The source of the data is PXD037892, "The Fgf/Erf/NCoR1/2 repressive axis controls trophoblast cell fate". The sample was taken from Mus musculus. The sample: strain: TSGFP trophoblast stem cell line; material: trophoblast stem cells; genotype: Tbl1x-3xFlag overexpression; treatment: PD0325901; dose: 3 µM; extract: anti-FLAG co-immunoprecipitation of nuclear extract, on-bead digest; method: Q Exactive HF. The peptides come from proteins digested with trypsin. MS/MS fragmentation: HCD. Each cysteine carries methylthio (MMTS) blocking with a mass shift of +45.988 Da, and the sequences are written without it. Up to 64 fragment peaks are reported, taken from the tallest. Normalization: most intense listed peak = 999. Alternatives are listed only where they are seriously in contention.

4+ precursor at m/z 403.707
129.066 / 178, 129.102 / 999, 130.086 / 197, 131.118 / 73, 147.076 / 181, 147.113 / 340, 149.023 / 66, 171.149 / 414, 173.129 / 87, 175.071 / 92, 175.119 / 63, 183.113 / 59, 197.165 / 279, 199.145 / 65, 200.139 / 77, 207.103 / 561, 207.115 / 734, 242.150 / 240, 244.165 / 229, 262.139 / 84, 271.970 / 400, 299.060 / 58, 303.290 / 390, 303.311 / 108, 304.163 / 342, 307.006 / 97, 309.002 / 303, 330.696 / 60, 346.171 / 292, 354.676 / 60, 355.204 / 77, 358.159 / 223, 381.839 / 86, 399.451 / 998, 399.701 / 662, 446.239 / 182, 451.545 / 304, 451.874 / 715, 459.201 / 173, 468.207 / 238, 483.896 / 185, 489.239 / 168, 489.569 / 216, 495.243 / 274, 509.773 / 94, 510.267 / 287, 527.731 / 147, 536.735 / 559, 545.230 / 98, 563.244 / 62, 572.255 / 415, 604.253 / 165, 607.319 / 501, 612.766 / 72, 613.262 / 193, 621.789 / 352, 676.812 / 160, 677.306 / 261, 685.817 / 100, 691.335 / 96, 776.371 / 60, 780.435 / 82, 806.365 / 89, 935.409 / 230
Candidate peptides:
#1 KIQVAHEDSGREDK, near certain, 99%
Chemical formula: C66H110N22O25
Share of listed intensity explained: 48%
Cleavages seen: 10 of 13
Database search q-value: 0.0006
Protein: Cullin-7 (Cul7, Q8VE73)
Protein's organism: Mus musculus
Measured neutral mass: 1610.799 Da
Stretches of unproven order: S9-E12
Fragment ions: y1 at 147.113; y2 at 262.139; y6 at 691.335; y6++ at 346.171; y7 at 806.365; y8 at 935.409; y8++ at 468.207; y9++ at 536.735; y9+++ at 358.159; y10++ at 572.255; y10+++ at 381.839; y11++ at 621.789; y12++ at 685.817; y13+++ at 495.243; b13+++ at 489.239; y1-H2O at 129.102; y1-NH3 at 130.086; y8-H2O++ at 459.201; y9-H2O++ at 527.731; y10-H2O++ at 563.244; y12-H2O++ at 676.812; y12-NH3++ at 677.306; b6-NH3++ at 330.696; precursor-NH3++++ at 399.451; precursor-NH3++++ 13C at 399.701; b13+++ 13C at 489.569